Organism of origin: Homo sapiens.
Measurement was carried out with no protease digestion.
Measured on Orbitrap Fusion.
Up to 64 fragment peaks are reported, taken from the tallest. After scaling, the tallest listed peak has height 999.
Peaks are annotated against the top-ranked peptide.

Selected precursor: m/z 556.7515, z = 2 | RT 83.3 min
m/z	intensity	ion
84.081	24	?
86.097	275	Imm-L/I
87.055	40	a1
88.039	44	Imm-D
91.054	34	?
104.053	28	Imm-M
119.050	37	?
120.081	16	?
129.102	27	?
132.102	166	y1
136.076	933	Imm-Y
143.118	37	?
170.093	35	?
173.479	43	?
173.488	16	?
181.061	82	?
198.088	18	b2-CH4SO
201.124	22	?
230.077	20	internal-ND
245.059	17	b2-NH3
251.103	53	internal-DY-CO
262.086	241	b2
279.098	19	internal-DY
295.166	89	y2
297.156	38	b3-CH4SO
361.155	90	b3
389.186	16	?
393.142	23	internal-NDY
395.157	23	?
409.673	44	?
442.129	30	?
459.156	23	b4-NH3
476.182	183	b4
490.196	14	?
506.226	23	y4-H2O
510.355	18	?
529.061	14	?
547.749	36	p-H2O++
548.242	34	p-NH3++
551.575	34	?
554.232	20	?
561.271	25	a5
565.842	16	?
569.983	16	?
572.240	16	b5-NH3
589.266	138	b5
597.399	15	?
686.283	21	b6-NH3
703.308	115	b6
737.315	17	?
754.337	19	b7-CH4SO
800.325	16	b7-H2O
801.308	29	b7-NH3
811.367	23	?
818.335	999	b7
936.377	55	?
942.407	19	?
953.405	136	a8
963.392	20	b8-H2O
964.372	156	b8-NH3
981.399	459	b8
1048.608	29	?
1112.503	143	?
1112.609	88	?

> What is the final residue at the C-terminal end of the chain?
Leucine or isoleucine (L/I)

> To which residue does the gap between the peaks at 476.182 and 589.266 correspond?
The spacing comes out at 113.084. That corresponds to leucine or isoleucine (L/I), residue mass 113.084.

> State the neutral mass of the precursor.
Evaluating 2 × (m/z − 1.00728) gives 1111.488 Da.

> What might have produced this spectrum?
1. NM[+15.9949]VDLNDYL (99%)